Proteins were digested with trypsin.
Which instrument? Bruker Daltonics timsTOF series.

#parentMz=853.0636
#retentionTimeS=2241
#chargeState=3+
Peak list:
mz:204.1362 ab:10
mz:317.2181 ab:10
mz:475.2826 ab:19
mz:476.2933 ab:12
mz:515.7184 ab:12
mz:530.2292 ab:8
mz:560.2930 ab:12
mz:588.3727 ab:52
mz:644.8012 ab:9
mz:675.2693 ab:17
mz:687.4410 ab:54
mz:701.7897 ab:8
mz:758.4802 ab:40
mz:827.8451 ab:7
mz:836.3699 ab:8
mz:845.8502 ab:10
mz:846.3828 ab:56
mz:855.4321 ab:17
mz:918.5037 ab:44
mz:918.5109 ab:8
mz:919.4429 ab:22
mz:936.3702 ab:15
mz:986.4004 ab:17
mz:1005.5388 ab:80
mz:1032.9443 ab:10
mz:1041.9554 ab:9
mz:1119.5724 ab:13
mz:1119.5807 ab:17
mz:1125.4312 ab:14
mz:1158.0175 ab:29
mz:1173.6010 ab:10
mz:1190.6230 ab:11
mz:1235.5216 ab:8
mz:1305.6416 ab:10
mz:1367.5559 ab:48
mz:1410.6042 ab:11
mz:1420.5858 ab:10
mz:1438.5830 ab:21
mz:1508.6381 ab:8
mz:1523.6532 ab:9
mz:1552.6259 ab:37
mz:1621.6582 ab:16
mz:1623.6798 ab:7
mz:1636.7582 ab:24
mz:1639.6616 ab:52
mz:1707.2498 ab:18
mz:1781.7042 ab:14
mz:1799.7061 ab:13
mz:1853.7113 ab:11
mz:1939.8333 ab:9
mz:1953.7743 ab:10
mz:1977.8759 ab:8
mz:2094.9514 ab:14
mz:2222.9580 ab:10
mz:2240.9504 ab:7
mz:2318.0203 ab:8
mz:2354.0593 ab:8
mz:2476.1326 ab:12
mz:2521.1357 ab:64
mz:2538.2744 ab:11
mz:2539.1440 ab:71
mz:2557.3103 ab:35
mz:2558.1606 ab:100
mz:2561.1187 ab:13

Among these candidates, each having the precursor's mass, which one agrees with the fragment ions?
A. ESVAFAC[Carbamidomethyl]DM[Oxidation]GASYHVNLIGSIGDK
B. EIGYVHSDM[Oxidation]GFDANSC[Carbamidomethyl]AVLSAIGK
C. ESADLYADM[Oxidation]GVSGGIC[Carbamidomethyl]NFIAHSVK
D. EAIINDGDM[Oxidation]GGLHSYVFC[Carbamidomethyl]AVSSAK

Answer: B
Matches (b and y ions) = 0 for A, 22 for B, 0 for C and 0 for D.

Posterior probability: 0.99
Matched peaks:
204.14	y2
317.22	y3
475.28	y5
515.72	b9-H2O++
560.29	y11++
588.37	y6
644.80	y13-NH3++
675.27	b12-H2O++
687.44	y7
758.48	y8
918.51	y9
1005.54	y10
1032.94	b19-H2O++
1041.96	b19++
1119.58	y11
1158.02	y22++
1173.60	y12-NH3
1190.62	y12
1305.64	y13
1367.56	b12
1410.60	a13
1420.59	b13-H2O
1438.58	b13
1552.63	b14
1621.66	b15-H2O
1639.66	b15
1781.70	b16-H2O
1799.71	b16
1853.71	b17-NH3
1977.88	y19-H2O
2094.95	y20
2222.96	b21-H2O
2240.95	b21
2354.06	b22